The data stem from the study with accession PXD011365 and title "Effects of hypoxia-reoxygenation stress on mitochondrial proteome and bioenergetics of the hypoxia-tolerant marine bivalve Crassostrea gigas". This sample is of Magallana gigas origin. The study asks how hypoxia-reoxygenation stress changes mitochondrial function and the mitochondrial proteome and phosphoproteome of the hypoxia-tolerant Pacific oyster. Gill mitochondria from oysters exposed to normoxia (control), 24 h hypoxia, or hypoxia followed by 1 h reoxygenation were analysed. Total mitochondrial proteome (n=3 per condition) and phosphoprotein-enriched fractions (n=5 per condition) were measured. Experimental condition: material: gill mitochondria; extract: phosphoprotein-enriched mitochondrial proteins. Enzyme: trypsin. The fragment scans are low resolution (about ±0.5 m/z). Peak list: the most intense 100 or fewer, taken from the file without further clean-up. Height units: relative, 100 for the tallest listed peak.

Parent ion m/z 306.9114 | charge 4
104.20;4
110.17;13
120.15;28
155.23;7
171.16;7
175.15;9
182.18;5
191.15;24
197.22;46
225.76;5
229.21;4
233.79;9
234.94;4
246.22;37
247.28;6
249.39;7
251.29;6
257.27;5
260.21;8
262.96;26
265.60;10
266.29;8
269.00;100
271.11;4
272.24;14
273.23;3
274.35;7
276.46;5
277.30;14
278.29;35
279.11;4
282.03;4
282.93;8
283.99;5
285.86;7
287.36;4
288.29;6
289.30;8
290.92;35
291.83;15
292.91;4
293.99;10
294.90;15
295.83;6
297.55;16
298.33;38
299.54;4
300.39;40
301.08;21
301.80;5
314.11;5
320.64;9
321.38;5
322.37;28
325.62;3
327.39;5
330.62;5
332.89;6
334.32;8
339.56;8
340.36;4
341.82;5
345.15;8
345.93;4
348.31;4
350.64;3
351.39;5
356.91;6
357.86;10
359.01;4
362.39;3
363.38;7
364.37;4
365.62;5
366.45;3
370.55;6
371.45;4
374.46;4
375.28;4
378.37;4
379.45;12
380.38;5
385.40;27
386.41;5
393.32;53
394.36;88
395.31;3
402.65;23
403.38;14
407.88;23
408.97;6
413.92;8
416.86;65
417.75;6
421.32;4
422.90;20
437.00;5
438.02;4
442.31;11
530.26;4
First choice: HKDSNLHFAR
Posterior probability: 99%
Mass error: +0.4 ppm
Bonds covered: 8 of 9
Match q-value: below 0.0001
Observed mass: 1223.616 Da
Residues whose order the peaks leave open: H1-K2
What each peak is:
* 120.15 = Imm-F
* 175.15 = y1
* 191.15 = b3(2+)
* 197.22 = y3(2+)
* 246.22 = y2
* 266.29 = b2
* 278.29 = b7(3+)
* 322.37 = y5(2+)
* 379.45 = y6(2+)
* 393.32 = y3
* 416.86 = b7(2+)
* 422.90 = y7(2+)
* 530.26 = y4